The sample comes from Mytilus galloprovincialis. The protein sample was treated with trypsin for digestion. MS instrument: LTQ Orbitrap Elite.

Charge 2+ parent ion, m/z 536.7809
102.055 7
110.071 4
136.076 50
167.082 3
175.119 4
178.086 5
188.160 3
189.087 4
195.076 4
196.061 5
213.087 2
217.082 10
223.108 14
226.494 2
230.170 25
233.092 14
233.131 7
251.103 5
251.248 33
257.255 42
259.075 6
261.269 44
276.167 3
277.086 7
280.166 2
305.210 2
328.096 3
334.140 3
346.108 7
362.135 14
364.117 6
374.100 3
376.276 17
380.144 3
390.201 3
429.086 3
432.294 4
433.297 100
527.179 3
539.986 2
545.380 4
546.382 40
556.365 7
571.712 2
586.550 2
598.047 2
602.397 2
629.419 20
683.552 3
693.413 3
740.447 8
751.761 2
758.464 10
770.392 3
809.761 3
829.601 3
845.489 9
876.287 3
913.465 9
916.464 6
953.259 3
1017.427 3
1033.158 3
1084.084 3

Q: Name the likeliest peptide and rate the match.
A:
#1 YSEM(ox)IGK(tmt) 0.99

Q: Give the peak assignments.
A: immonium E 102.06, immonium Y 136.08, int. SE-CO 189.09, int. SE 217.08, a(2) 223.11, cleaved tag 230.17, b(2)-H2O 233.09, b(2) 251.10, int. EM(ox)-H2O 259.08, int. EM(ox) 277.09, int. SEM(ox)-H2O 346.11, b(3)-H2O 362.14, int. SEM(ox) 364.12, y(1) 376.28, b(3) 380.14, y(2) 433.30, b(4) 527.18, y(3) 546.38, y(4)-CH4SO 629.42, y(4) 693.41, y(5)-CH4SO 758.46, y(6)-CH4SO 845.49

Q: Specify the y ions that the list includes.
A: y1, y2, y3 and y4.

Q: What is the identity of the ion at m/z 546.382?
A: The signal at m/z 546.382 corresponds to y(3), namely the last 3 residues (IGK), charge 1+.

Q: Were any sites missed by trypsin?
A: No, none.